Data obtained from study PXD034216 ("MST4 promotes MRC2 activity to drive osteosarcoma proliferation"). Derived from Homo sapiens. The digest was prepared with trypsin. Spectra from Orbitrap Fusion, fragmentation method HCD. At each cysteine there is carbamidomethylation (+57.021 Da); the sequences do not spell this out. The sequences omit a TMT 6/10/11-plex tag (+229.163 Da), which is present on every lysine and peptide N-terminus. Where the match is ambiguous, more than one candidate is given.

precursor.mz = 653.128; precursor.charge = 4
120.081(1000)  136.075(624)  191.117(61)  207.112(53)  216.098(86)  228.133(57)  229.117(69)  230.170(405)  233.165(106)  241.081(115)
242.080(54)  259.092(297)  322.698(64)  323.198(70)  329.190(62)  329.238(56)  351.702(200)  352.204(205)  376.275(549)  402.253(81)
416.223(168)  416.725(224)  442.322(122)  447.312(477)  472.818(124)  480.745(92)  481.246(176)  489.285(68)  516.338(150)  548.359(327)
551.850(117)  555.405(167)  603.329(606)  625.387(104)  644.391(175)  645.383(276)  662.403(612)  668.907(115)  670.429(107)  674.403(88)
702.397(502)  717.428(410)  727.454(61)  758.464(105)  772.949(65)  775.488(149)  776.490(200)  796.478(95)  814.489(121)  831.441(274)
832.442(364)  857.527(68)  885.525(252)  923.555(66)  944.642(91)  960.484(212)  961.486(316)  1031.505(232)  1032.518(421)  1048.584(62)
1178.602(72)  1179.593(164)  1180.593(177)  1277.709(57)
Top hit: VLIN(+0.98)GSAYQPSFASPNKK
How sure: near certain
Not ruled out: none
Modifications: deamidation on N4
Elemental formula: C111[13C]12H196N25[15N]3O33
Calculated monoisotopic mass: 2608.4833 Da
Cleavages seen: 15 of 17
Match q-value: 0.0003
From protein: Isoform A of Protein SON (SON, P18583-2)
Position in protein: 2089-2106
Species: Homo sapiens
Precursor neutral mass: 2608.483 Da
Order taken from the database: P15-K17
Marked peaks: 120.081 = immonium F, 136.075 = immonium Y, 376.275 = y1, 717.428 = y9++, 230.170 = whole tag, 885.525 = b7, 555.405 = b3, 516.338 = y5++, 472.818 = y4++, 442.322 = b2, 814.489 = b6, 551.850 = y6++, 668.907 = y8++, 670.429 = b4, 625.387 = y7++, 796.478 = b6-H2O, 216.098 = internal-GSA, 857.527 = a7, 772.949 = y10-NH3++, 1048.584 = b8, 727.454 = b5, 329.238 = b1